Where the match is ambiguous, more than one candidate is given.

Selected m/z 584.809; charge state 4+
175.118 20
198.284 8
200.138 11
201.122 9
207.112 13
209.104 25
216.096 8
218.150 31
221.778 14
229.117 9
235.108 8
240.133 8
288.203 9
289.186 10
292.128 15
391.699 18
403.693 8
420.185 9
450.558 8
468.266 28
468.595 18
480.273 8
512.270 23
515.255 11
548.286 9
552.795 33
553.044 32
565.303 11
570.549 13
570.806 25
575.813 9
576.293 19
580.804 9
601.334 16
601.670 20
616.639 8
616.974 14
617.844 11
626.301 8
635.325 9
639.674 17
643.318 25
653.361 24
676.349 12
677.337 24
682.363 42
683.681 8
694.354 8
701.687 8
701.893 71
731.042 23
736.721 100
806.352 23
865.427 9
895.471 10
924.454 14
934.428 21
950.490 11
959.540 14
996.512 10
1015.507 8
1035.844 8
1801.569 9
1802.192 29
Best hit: GAYQDRDKPAQIRFSNISAAK
Estimated confidence: 99%
Modifications: none
Formula: C101H162N32O32
Bond coverage: 12 of 20
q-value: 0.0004
Source protein: T-complex protein 1 subunit delta (CCT4, P50991)
Stretches of unproven order: R6-D7, Q11-N16, I17-S18, A20-K21
Fragment matches: y(19)³⁺ 736.721, y(13)²⁺ 701.893, y(18)³⁺ 682.363, y(2) 218.150, y(13)³⁺ 468.266, y(12)²⁺ 653.361, b(7) 806.352, b(8) 934.428, y(16)³⁺ 13C 601.670, y(17)³⁺ 639.674, y(16)³⁺ 601.334, b(3) 292.128, b(16)²⁺ 924.454, b(16)³⁺ 13C 616.974, AY-CO internal 207.112, y(20)⁴⁺ 570.549, y(11)²⁺ 617.844, DRDK internal 515.255, y(2)-H2O 200.138, y(17)-NH3²⁺ 950.490, y(3) 289.186, b(4) 420.185, y(2)-NH3 201.122, b(16)³⁺ 616.639, AY internal 235.108, b(18)-H2O²⁺ 1015.507

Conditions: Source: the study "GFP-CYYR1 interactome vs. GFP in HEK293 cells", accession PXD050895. Species: Homo sapiens. Sample details: strain: HEK293; material: cell lysate; extract: GFP-Trap affinity pull-down. The proteins were cleaved with trypsin. Setup: Q Exactive HF-X, HCD.